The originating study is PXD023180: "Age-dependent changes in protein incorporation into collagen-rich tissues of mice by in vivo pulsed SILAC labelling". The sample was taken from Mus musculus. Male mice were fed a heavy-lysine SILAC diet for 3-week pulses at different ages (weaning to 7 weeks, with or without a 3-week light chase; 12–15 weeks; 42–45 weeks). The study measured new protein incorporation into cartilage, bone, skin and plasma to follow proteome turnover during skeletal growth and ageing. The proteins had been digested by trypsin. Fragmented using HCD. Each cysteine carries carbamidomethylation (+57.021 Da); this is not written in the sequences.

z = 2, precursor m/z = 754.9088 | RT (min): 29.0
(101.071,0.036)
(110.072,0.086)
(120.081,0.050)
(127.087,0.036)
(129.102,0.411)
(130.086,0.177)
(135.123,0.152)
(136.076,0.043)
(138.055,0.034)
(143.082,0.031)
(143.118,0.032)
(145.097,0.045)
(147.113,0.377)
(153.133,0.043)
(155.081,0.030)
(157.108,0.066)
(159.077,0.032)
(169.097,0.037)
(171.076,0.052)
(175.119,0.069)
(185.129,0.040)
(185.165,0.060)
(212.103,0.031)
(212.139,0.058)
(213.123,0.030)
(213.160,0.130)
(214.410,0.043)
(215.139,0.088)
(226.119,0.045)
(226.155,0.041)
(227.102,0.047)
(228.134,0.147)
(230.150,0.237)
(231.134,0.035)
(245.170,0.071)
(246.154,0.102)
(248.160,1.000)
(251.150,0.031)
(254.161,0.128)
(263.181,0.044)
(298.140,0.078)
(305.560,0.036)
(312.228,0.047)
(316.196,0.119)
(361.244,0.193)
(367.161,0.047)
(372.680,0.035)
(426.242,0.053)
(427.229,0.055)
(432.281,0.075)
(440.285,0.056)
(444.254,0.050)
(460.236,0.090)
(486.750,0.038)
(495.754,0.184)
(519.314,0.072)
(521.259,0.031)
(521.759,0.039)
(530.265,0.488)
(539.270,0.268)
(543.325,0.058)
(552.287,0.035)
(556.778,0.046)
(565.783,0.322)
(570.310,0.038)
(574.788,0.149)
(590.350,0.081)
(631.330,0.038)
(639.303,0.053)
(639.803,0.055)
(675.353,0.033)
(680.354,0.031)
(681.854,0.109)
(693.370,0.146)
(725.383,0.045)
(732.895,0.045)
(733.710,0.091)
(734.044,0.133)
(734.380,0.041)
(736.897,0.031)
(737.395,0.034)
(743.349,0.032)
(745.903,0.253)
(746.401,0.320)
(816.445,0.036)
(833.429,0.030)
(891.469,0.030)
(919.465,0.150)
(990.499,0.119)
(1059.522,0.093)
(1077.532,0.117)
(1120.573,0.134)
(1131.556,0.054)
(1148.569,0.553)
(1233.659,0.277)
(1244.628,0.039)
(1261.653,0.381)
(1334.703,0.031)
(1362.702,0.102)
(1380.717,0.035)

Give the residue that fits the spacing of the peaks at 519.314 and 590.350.
The spacing comes out at 71.036. That corresponds to alanine (A), residue mass 71.037.

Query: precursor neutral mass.
That works out to 1507.803 Da: (m/z − 1.00728) × 2.

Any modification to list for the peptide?
Modifications to report: none.

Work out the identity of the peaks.
147.11 [y1+], 248.16 [y2+], 361.24 [y3+], 432.28 [y4+], 519.31 [y5+], 590.35 [y6+], 816.45 [y8+], 254.16 [b2+], 693.37 [b7+], 919.47 [b9+], 460.24 [b9++], 990.50 [b10+], 495.75 [b10++], 1077.53 [b11+], 539.27 [b11++], 1148.57 [b12+], 574.79 [b12++], 1261.65 [b13+], 631.33 [b13++], 1362.70 [b14+], 681.85 [b14++], 129.10 [y1-H2O+], 130.09 [y1-NH3+], 230.15 [y2-H2O+], 231.13 [y2-NH3+], 1334.70 [y14-H2O+], 675.35 [b7-H2O+], 486.75 [b10-H2O++], 1059.52 [b11-H2O+], 530.27 [b11-H2O++], 565.78 [b12-H2O++], 1244.63 [b13-NH3+], 891.47 [a9+], 1120.57 [a12+], 1233.66 [a13+], 745.90 [precursor-H2O++], 746.40 [precursor-NH3++], 127.09 [internal PG-CO], 155.08 [internal PG], 159.08 [internal AS], 185.13 [internal AI], 215.14 [internal IT], 227.10 [internal PE], 298.14 [internal PEA]

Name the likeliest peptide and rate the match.
RPGPPSTPEASAITK (99%)